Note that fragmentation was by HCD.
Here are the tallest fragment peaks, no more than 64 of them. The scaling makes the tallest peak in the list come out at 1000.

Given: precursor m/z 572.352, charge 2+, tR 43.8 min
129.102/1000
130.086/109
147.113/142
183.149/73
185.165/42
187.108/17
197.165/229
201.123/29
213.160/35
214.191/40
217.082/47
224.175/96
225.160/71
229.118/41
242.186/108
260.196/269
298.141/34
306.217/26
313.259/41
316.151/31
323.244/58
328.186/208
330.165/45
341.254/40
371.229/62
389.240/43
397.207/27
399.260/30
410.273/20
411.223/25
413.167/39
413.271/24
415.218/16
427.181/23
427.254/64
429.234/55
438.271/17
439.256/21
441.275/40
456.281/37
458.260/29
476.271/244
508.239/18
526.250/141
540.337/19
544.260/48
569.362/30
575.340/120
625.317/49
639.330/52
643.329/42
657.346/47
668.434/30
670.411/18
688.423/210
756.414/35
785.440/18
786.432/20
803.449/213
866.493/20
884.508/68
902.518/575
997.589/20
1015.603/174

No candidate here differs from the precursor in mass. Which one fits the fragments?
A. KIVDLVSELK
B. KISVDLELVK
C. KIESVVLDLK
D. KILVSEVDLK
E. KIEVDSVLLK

Candidate A.

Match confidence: 99%
Annotated peaks:
| m/z | ion |
|---|---|
| 129.102 | y1-H2O |
| 902.518 | y8 |
| 260.196 | y2 |
| 476.271 | y4 |
| 803.449 | y7 |
| 688.423 | y6 |
| 328.186 | int IVD |
| 1015.603 | y9 |
| 147.113 | y1 |
| 575.340 | y5 |
| 130.086 | y1-NH3 |
| 242.186 | b2 |
| 224.175 | b2-H2O |
| 225.160 | b2-NH3 |
| 884.508 | b8 |
| 427.254 | int VDLV |
| 371.229 | y3-H2O |
| 323.244 | b3-H2O |
| 429.234 | int LVSE |
| 217.082 | int SE |
| 330.165 | int SEL |
| 389.240 | y3 |
| 185.165 | int IV-CO |
| 229.118 | int DL |
| 313.259 | a3 |
| 214.191 | a2 |
| 341.254 | b3 |
| 456.281 | b4 |
| 213.160 | int IV |
| 298.141 | int VSE-H2O |
| 316.151 | int VSE |
| 668.434 | b6 |
| 569.362 | b5 |
| 458.260 | y4-H2O |
| 201.123 | int DL-CO |
| 439.256 | b4-NH3 |
| 997.589 | b9 |
| 866.493 | b8-H2O |
| 785.440 | y7-H2O |
| 670.411 | y6-H2O |
| 187.108 | int VS |
| 438.271 | b4-H2O |
| 415.218 | int DLVS |